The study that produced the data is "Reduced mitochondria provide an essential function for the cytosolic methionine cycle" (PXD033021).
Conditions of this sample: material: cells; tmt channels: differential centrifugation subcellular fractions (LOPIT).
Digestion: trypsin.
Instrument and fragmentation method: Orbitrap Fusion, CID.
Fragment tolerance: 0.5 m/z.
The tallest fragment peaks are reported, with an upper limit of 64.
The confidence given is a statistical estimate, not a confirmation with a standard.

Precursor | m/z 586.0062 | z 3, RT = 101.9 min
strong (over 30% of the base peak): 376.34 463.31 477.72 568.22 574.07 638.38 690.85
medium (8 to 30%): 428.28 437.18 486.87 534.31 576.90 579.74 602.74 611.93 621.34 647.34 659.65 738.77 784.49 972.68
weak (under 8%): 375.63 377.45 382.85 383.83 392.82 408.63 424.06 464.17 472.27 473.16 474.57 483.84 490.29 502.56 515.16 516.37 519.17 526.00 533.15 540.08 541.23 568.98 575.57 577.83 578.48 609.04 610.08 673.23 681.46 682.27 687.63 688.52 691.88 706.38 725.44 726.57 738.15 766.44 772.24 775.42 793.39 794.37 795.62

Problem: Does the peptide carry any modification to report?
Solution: Yes, as follows: a TMT 6/10/11-plex tag on the N-terminus and a TMT 6/10/11-plex tag on K12.

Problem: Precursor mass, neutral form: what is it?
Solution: With 1.00728 as the proton mass, (m/z − 1.00728) × 3 = 1754.997 Da.

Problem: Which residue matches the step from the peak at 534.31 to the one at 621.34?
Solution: The gap equals 87.03 and corresponds to serine (S), which has a residue mass of 87.03.

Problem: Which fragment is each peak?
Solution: 376.34 [y1 +K[TMT6plex]], 463.31 [y2 +S], 534.31 [y3 +A], 621.34 [y4 +S], 784.49 [y5 +Y], 437.18 [b6++], 972.68 [b7 +V], 486.87 [b7++], 568.22 [b8++ +Y], 611.93 [b9++ +S], 647.34 [b10++ +A], 690.85 [b11++ +S], 766.44 [y5-H2O], 428.28 [b6-H2O++], 477.72 [b7-H2O++], 638.38 [b10-H2O++], 377.45 [y1 13C], 464.17 [y2 13C]

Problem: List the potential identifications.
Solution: [TMT6plex]-APQFVTVYSASK[TMT6plex]
Probability: 99%

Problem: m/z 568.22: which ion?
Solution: Ion: b8++. m/z: 568.22. Corresponds to the first 8 residues (APQFVTVY), charge 2+.